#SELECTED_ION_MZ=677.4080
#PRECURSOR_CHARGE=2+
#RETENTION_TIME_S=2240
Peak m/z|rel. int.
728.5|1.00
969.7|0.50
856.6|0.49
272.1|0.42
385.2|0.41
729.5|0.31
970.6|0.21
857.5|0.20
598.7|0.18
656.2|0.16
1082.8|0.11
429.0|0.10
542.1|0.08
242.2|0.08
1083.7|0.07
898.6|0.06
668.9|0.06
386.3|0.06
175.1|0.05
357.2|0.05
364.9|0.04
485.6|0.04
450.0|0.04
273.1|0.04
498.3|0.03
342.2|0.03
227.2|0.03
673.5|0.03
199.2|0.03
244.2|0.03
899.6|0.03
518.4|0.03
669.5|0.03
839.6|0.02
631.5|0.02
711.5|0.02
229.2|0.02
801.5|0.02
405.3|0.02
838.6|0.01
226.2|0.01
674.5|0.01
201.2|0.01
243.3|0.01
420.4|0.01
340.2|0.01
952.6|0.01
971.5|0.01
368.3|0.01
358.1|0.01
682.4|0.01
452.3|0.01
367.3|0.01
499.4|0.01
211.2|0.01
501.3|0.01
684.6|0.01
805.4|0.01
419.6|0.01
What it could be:
1. [Carbamyl]-DIIIKPIITER 80%
2. other 20%
Measured neutral mass: 1352.801 Da
Annotated peaks:
y1: 175.1
y3: 405.3
y4: 518.4
y5: 631.5
y6: 728.5
y6++: 364.9
y7: 856.6
y7++: 429.0
y8: 969.7
y9: 1082.8
y9++: 542.1
y10++: 598.7
b2: 272.1
b3: 385.2
b4: 498.3
y6-NH3: 711.5
y7-NH3: 839.6
a2: 244.2
a3: 357.2
b3 isotope: 386.3
b4 isotope: 499.4
y6 isotope: 729.5
y7 isotope: 857.5
y8 isotope: 970.6
y9 isotope: 1083.7

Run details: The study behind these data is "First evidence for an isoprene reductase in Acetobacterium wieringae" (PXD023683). The sample was digested using trypsin. Peptides were fragmented with HCD and the spectra were recorded on Orbitrap Fusion Lumos. Low-resolution MS/MS; allow 0.5 m/z on fragment masses.